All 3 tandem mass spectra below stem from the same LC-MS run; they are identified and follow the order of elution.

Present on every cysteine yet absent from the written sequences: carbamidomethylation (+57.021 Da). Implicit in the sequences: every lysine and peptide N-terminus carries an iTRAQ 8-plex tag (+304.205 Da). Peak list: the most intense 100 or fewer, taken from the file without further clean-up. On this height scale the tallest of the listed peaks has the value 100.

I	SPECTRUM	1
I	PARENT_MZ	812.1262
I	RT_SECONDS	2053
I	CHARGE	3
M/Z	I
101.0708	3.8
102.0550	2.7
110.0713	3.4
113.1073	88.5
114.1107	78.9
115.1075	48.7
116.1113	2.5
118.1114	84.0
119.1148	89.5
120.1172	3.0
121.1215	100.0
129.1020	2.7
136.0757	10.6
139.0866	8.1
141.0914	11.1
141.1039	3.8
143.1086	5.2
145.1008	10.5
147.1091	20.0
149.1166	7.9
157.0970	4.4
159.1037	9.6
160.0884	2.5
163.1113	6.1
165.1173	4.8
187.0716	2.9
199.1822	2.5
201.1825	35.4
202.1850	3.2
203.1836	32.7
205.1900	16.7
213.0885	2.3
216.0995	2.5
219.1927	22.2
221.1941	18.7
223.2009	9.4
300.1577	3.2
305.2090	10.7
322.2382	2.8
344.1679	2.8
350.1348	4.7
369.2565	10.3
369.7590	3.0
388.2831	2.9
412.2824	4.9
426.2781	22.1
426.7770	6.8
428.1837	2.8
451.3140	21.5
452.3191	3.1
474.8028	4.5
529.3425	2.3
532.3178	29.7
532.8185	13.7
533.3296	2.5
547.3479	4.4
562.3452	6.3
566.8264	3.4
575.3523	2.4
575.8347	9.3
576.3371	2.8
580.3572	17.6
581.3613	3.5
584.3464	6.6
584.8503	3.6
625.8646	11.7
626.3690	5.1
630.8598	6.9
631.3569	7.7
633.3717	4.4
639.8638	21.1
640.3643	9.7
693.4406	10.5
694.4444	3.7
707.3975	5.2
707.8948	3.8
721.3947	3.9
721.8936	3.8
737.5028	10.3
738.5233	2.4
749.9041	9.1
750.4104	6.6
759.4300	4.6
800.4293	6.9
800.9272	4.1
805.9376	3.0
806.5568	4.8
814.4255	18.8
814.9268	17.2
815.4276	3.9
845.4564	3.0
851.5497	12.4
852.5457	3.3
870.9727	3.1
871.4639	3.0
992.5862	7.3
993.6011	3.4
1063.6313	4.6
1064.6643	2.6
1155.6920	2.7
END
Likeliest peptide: KNPDSQYGELIEK picked at isotope +1
Posterior probability: 0.99
Peak annotations: 101.07 = imm. Q; 102.06 = imm. E; 113.11 = reporter ion; 114.11 = reporter ion; 115.11 = reporter ion; 116.11 = reporter ion; 118.11 = reporter ion; 119.11 = reporter ion; 120.12 = reporter ion; 121.12 = reporter ion; 136.08 = imm. Y; 305.21 = whole tag; 350.13 = YGE internal; 369.26 = b1++; 369.76 = b1++ M+1; 426.28 = b2++; 426.78 = b2++ M+1; 451.31 = y1+; 452.32 = y1+ M+1; 474.80 = b3++; 532.32 = b4++; 532.82 = b4++ M+1; 562.35 = y2-H2O+; 566.83 = b5-H2O++; 575.83 = b5++; 576.34 = b5++ M+1; 580.36 = y2+; 581.36 = y2+ M+1; 630.86 = b6-H2O++; 631.36 = b6-NH3++; 639.86 = b6++; 640.36 = b6++ M+1; 693.44 = y3+; 694.44 = y3+ M+1; 721.39 = b7++; 721.89 = b7++ M+1; 737.50 = b1+; 749.90 = b8++; 750.41 = b8++ M+1; 814.43 = b9++; 814.93 = b9++ M+1; 815.43 = b9++ M+2; 851.55 = b2+; 852.55 = b2+ M+1; 870.97 = b10++; 992.59 = y6+; 1063.63 = b4+

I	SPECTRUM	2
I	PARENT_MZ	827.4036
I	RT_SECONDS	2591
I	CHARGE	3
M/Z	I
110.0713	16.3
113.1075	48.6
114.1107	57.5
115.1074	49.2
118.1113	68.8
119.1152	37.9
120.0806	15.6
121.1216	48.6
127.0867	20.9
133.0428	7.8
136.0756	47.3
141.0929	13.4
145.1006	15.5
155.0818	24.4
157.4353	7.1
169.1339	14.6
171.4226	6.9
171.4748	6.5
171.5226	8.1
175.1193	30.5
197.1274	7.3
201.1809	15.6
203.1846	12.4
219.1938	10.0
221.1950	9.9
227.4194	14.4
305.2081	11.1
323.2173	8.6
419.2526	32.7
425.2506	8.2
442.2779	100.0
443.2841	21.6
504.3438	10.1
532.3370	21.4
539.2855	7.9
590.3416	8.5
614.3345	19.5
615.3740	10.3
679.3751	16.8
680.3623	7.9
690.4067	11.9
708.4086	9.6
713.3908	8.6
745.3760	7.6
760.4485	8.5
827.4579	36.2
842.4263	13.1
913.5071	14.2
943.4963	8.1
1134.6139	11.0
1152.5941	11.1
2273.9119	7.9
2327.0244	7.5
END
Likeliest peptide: NIM[Oxidation]YTCNEGYSLVGDPVAR picked at isotope +1
Posterior probability: 0.95
Peak annotations: 113.11 = reporter ion; 114.11 = reporter ion; 115.11 = reporter ion; 118.11 = reporter ion; 119.12 = reporter ion; 121.12 = reporter ion; 133.04 = imm. C(cam); 136.08 = imm. Y; 169.13 = PV-CO internal; 175.12 = y1+; 197.13 = PV internal; 419.25 = b1+; 425.25 = y4-NH3+; 442.28 = y4+; 443.28 = y4+ M+1; 504.34 = a2+; 532.34 = b2+; 539.29 = y5-H2O+; 614.33 = y6+; 615.37 = b3-CH4SO+; 679.38 = b3+; 713.39 = y7+; 842.43 = b4+; 913.51 = y9+; 943.50 = b5+

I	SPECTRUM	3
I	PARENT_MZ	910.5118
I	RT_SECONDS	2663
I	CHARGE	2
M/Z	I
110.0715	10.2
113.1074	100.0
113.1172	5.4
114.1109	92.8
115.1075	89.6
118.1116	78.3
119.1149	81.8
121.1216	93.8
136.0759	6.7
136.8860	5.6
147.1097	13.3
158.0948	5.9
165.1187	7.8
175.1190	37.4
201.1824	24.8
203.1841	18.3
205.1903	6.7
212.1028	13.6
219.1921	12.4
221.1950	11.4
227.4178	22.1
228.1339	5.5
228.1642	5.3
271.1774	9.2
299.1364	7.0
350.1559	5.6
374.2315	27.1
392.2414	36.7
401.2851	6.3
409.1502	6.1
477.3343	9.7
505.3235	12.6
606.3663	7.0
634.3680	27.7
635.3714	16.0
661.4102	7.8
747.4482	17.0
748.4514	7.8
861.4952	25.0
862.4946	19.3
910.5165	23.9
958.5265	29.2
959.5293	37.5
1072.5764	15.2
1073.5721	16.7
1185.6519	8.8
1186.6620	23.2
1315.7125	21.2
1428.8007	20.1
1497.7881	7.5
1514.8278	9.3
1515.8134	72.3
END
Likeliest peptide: SLELNPNSSTALLR picked at isotope +1
Posterior probability: 0.99
Peak annotations: 113.11 = reporter ion; 113.12 = reporter ion; 114.11 = reporter ion; 115.11 = reporter ion; 118.11 = reporter ion; 119.11 = reporter ion; 121.12 = reporter ion; 158.09 = y1-NH3+; 175.12 = y1+; 271.18 = y2-NH3+; 392.24 = b1+; 401.29 = y3+; 477.33 = a2+; 505.32 = b2+; 606.37 = a3+; 634.37 = b3+; 635.37 = b3+ M+1; 747.45 = b4+; 748.45 = b4+ M+1; 861.50 = b5+; 862.49 = b5+ M+1; 958.53 = y9+; 959.53 = y9+ M+1; 1072.58 = b7+; 1073.57 = b7+ M+1; 1185.65 = y11+; 1186.66 = y11+ M+1

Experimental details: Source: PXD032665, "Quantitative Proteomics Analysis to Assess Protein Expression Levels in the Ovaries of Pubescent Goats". The specimen is from Capra hircus. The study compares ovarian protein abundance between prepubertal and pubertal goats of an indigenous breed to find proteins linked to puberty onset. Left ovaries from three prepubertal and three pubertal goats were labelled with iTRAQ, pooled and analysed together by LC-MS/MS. The sample: strain: Anhui white goat; material: ovary; itraq mix: prepubertal and pubertal ovaries. Protease used: trypsin. Instrument of acquisition: Q Exactive HF.